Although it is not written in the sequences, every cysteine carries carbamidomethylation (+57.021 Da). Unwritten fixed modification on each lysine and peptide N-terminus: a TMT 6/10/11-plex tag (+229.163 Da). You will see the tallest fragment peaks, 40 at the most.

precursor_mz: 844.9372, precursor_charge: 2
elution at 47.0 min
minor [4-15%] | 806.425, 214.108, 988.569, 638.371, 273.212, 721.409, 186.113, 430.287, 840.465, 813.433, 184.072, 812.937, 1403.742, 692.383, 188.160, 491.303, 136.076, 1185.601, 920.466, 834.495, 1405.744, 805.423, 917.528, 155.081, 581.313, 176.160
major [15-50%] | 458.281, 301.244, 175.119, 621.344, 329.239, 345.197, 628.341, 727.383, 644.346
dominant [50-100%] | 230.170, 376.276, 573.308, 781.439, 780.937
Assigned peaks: 376.276 y1 +K, 491.303 y2 +D, 638.371 y3 +F, 329.239 b1 +V, 458.281 b2 +E, 573.308 b3 +D, 644.346 b4 +A, 621.344 y3-17, 721.409 y4-64, 834.495 y5-64, 727.383 b5-64, 840.465 b6-64, 301.244 a1, 430.287 a2, 812.937 parent-64^2+, 230.170 intact tag, 813.433 parent-64^2+ isotope
Potential peptides:
1. VEDAM[Oxidation]LM[Oxidation]FDK (prob. 99%)
PTMs: oxidation on M5 and oxidation on M7
Elemental formula: C68[13C]8H123N13[15N]2O23S2
Explained intensity: 58%
Backbone bonds with an ion: 7 of 9
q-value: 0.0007
Residues the ladder does not order: M5-M7

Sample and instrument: The sample originates from Mus musculus. Experimental condition: strain: C57BL/6 background; material: tibialis anterior muscle; health: mixed: healthy and Duchenne muscular dystrophy models; time: 16 weeks of age; multiplexed genotypes: wild type, mdx, mdx52 (3 mice each); fraction: IEF fraction 19. enzyme=trypsin. How were the spectra acquired? On Q Exactive, using HCD.